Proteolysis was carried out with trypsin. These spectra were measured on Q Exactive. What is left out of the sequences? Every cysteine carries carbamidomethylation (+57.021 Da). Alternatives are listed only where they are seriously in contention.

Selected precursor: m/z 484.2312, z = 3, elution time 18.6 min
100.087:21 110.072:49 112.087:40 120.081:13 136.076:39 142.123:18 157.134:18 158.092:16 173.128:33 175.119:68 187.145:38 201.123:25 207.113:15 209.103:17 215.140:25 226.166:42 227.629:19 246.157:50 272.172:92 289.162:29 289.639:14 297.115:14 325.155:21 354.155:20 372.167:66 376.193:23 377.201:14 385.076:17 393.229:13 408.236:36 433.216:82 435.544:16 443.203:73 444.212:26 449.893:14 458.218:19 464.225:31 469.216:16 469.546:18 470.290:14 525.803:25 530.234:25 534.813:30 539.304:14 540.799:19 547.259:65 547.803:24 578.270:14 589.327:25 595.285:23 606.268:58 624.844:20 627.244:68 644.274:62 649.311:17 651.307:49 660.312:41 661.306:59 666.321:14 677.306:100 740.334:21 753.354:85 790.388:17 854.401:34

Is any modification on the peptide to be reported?
Nope.

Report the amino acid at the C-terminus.
Arginine (R).

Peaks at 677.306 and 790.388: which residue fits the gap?
Observed 113.082, residue mass 113.084, matched to leucine or isoleucine (L/I).

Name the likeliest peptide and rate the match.
AYHAYALNNGSNR
Posterior probability: 0.99

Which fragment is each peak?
{"175.119": "y1", "289.162": "y2", "376.193": "y3", "433.216": "y4", "547.259": "y5", "661.306": "y6", "372.167": "b3", "443.203": "b4", "606.268": "b5", "677.306": "b6", "790.388": "b7", "158.092": "y1-NH3", "530.234": "y5-NH3", "644.274": "y6-NH3", "354.155": "b3-H2O", "207.113": "a2", "578.270": "a5", "649.311": "a6", "209.103": "internal-HA", "110.072": "imm(H)", "112.087": "imm(R-NH3)", "136.076": "imm(Y)"}

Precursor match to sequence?
From the calculated m/z, 484.2323, an error of -2.2 ppm follows.

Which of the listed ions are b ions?
b3, b4, b5, b6 and b7.

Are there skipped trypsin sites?
Zero.